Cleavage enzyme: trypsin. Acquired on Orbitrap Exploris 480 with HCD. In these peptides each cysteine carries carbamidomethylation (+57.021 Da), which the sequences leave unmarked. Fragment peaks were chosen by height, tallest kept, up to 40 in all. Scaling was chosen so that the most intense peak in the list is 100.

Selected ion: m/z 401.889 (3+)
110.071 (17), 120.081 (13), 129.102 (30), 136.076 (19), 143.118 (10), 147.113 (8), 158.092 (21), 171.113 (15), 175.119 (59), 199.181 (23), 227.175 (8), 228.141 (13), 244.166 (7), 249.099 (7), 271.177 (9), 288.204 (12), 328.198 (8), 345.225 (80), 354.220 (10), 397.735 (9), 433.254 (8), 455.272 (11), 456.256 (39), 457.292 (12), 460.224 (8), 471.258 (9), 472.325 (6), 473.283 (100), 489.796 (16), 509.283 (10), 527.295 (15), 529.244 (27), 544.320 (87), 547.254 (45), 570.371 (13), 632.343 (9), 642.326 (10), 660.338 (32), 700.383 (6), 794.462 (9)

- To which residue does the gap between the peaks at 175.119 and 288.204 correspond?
  The two peaks differ by 113.085; this matches leucine or isoleucine (L/I), residue mass 113.084.

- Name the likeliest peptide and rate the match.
  KMAESLAQGIR [0.99]

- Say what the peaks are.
  175.119 is y1 | 288.204 is y2 | 345.225 is y3 | 473.283 is y4 | 544.320 is y5 | 460.224 is b4 | 547.254 is b5 | 660.338 is b6 | 158.092 is y1-NH3 | 271.177 is y2-NH3 | 328.198 is y3-NH3 | 455.272 is y4-H2O | 456.256 is y4-NH3 | 527.295 is y5-NH3 | 529.244 is b5-H2O | 642.326 is b6-H2O | 632.343 is a6 | 143.118 is internal GI-CO | 171.113 is internal GI

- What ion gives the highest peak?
  m/z 473.283 is identified as y4, representing the last 4 residues (QGIR), charge 1+.

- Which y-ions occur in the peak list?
  y1, y2, y3, y4 and y5.